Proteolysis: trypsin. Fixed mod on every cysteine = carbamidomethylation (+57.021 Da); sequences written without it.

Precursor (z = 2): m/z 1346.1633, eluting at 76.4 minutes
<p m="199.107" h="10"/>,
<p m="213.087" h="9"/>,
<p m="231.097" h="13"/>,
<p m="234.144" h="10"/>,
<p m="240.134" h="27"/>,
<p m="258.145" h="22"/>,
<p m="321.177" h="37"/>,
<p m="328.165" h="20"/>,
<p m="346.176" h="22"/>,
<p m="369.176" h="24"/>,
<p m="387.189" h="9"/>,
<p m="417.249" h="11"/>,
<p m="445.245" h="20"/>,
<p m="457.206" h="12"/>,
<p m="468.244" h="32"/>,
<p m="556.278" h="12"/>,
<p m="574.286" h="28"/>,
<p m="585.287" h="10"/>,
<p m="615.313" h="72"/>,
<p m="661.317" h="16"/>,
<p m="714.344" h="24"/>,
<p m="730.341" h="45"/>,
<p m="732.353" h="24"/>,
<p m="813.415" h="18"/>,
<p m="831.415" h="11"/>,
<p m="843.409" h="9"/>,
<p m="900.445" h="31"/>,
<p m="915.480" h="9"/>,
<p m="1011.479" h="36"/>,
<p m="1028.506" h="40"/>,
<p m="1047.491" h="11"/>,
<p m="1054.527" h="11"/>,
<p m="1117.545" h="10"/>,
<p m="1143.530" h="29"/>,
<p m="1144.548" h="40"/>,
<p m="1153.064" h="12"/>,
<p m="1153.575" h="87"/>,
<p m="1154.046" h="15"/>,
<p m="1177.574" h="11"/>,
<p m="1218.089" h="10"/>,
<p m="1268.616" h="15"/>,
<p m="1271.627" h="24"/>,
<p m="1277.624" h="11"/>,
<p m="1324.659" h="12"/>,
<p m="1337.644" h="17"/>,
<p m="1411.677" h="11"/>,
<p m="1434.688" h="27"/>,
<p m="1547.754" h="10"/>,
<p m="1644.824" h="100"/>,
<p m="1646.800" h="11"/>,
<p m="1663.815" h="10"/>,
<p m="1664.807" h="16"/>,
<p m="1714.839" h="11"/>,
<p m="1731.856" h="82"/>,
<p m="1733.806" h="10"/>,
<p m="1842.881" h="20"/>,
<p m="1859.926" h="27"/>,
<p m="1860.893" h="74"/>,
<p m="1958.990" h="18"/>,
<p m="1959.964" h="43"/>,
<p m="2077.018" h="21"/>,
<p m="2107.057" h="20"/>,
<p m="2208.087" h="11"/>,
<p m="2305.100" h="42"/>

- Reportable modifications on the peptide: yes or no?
  No modification to report.

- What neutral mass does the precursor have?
  A neutral mass of 2690.312 Da follows from (m/z − 1.00728) × 2.

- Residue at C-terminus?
  K (lysine).

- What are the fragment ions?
  234.144 [y2 +SK], 321.177 [y3 +S], 468.244 [y4 +F], 615.313 [y5 +F], 730.341 [y6 +D], 900.445 [y8 +GI], 1028.506 [y9 +Q], 1143.530 [y10 +D], 1271.627 [y11 +K], 1434.688 [y12 +Y], 1547.754 [y13 +L], 1644.824 [y14 +P], 1731.856 [y15 +S], 1860.893 [y16 +E], 1959.964 [y17 +V], 2107.057 [y18 +F], 2208.087 [y19 +T], 1153.064 [y20^2+ +P], 258.145 [b3 +GVT], 387.189 [b4 +E], 585.287 [b6 +PT], 732.353 [b7 +F], 831.415 [b8 +V], 1047.491 [b10 +ES], 1144.548 [b11 +P], 1663.815 [b15], 2077.018 [b19], 1011.479 [y9-NH3], 1714.839 [y15-NH3], 1842.881 [y16-H2O], 240.134 [b3-H2O], 369.176 [b4-H2O], 714.344 [b7-H2O], 813.415 [b8-H2O], 1646.800 [b15-NH3], 1177.574 [b21-NH3^2+], 1337.644 [precursor-NH3^2+], 199.107 [int. PT], 213.087 [int. TE-H2O], 231.097 [int. TE], 328.165 [int. PTF-H2O], 346.176 [int. PTF], 445.245 [int. PTFV], 574.286 [int. PTFVE], 661.317 [int. PTFVES], 1664.807 [b15 isotope]

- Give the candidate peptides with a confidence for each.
  GVTEPTFVESPLYKDQGIDFFSSK (almost certain)

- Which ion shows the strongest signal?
  m/z 1644.824 is due to y14, that is, the last 14 residues (PLYKDQGIDFFSSK), charge 1+.

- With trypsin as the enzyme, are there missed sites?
  1 skipped, after K14.